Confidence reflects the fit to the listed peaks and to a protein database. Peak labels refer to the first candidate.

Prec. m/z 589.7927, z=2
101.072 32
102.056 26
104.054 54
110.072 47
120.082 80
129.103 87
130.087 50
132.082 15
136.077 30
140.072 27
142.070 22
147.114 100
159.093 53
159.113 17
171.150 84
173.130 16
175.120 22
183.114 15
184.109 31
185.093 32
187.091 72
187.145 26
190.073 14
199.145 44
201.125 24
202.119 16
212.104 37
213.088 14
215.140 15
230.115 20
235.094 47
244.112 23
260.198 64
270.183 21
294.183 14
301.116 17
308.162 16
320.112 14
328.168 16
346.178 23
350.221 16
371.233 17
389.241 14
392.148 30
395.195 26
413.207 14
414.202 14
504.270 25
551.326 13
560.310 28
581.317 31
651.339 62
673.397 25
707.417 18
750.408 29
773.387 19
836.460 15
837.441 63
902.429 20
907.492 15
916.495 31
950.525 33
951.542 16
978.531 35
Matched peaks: 147.114 [y1 +K], 260.198 [y2 +L], 560.310 [y5 +AND], 673.397 [y6 +I], 916.495 [y8 +GW], 320.112 [b3 +MMG], 129.103 [y1-H2O], 130.087 [y1-NH3], 235.094 [a2], 301.116 [int AND], 414.202 [int IAND], 104.054 [imm M], 159.093 [imm W]
Interpretation: MMGWIANDLK (high)
Mods: none; Matched intensity: 29%; Backbone bonds with an ion: 6 of 9; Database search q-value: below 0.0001
Likely co-fragmented peptide: VVAAEGVGSLFK (2+), giving 199.145 [b2], 270.183 [b3], 294.183 [y2], 551.326 [y5], 707.417 [y7], 836.460 [y8], 907.492 [y9], 978.531 [y10]

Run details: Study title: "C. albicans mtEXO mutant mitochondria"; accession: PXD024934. Material from Candida albicans was analysed. Recorded for this sample: material: isolated mitochondria; extract: FASP trypsin digest. Proteins were digested with trypsin. Fragmentation was carried out by HCD, with LTQ Orbitrap Elite as the instrument.